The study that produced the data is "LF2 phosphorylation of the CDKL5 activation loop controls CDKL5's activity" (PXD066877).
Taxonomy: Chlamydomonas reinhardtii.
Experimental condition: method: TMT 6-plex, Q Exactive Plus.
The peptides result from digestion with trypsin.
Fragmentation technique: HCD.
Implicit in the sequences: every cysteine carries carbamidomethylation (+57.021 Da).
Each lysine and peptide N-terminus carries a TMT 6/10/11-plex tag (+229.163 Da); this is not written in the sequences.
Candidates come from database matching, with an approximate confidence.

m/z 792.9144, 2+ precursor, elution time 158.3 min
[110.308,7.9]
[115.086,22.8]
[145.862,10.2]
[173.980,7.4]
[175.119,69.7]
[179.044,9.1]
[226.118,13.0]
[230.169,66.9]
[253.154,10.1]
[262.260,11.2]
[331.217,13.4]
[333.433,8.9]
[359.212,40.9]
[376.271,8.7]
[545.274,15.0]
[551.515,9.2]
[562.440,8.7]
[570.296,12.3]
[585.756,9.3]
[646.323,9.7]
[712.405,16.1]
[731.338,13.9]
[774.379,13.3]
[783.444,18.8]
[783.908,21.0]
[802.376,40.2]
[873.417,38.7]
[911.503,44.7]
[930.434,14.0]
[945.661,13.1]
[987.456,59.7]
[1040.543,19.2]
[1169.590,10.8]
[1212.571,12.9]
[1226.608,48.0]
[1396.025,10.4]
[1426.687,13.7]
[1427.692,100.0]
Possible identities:
- EGEEGAAGGPQVVR, probability 0.99
Elemental formula: C63[13C]4H110N19[15N]O24
Precursor error: +2.3 ppm
Bonds covered: 11 of 13
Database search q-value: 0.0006
Order taken from the database: P10-Q11
Labelled peaks: y1+ = 175.119 | int. PQ = 226.118 | intact tag = 230.169 | a1+ = 331.217 | b1+ = 359.212 | b3+ = 545.274 | y7+ = 712.405 | b5+ = 731.338 | a6+ = 774.379 | y8+ = 783.444 | parent-H2O++ = 783.908 | b6+ = 802.376 | b7+ = 873.417 | y10+ = 911.503 | b8+ = 930.434 | b9+ = 987.456 | y11+ = 1040.543 | y12+ = 1169.590 | b11+ = 1212.571 | y13+ = 1226.608